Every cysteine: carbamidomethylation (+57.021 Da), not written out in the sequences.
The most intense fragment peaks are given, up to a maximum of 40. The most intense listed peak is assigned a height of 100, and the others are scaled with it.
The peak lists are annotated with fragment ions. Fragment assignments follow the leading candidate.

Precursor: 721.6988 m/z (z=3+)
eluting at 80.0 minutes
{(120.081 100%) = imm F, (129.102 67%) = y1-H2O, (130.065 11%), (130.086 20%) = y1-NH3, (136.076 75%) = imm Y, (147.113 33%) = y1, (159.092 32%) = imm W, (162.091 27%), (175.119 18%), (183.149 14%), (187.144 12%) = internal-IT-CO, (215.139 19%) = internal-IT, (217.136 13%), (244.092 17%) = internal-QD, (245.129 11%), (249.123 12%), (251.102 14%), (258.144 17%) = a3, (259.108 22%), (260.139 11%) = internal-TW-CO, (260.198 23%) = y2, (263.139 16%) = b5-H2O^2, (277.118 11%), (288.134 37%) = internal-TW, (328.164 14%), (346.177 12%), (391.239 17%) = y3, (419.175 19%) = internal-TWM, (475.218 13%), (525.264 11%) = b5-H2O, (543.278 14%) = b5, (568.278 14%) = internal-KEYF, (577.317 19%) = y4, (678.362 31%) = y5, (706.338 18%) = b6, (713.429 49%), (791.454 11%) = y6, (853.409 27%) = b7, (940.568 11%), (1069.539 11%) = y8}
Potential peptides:
1. GDIKEYFIQDYITWMIK	secure
Chemical formula: C103H151N21O28S; Calculated monoisotopic mass: 2162.0758 Da; Share of listed intensity explained: 73%; Bonds covered: 10 of 16; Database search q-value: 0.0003; Protein match: Uncharacterized protein (TDE_2751, Q73J25); Location: 445-461; Measured neutral mass: 2162.075 Da; Stretches of unproven order: G1-E5, I8-Q9, D10-Y11

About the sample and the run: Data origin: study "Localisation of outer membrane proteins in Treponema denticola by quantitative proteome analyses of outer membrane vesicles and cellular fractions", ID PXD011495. In terms of species, the sample is from Treponema denticola ATCC 35405. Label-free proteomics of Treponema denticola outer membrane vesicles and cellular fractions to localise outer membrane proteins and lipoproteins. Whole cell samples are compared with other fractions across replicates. Conditions of this sample: strain: ATCC 35405. The protease used was trypsin. Source instrument: Q Exactive.